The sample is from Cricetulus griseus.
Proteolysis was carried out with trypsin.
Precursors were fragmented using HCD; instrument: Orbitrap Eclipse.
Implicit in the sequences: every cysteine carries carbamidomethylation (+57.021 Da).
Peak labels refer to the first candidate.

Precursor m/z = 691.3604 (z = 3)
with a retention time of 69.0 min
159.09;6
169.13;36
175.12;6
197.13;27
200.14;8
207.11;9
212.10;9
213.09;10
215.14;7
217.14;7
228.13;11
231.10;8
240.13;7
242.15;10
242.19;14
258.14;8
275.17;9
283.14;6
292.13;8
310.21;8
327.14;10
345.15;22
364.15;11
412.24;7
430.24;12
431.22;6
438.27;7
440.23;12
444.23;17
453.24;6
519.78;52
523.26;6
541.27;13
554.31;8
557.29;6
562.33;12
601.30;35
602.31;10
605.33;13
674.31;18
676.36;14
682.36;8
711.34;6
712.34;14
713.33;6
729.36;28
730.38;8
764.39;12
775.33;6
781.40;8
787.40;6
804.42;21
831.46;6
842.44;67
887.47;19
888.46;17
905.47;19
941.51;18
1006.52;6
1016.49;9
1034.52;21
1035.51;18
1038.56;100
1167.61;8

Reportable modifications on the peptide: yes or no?
No modification to report.

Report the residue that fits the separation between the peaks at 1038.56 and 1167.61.
The interval measures 129.05 and matches glutamate (E), residue mass 129.04.

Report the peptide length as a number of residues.
17 residues.

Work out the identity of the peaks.
275.17 y2 +QK | 601.30 y4 +YY | 729.36 y5 +Q | 842.44 y6 +L | 941.51 y7 +V | 1038.56 y8 +P | 519.78 y8 2+ | 1167.61 y9 +E | 242.19 b2 +LK | 605.33 b5 +AYE | 676.36 b6 +A | 804.42 b7 +Q | 905.47 b8 +T | 453.24 b8 2+ | 1034.52 b9 +E | 258.14 y2-NH3 | 712.34 y5-NH3 | 787.40 b7-NH3 | 887.47 b8-H2O | 888.46 b8-NH3 | 444.23 b8-H2O 2+ | 1016.49 b9-H2O | 557.29 b10-H2O 2+ | 1006.52 a9 | 169.13 internal PV-CO | 197.13 internal PV | 200.14 internal KA | 213.09 internal TE-H2O | 231.10 internal TE | 242.15 internal LQ | 292.13 internal QY | 310.21 internal PVL | 364.15 internal AYE | 438.27 internal PVLQ

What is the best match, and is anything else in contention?
LKAYEAQTEPVLQYYQK (99%)

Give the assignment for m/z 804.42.
Assignment for m/z 804.42: b7, i.e. the first 7 residues (LKAYEAQ), charge 1+.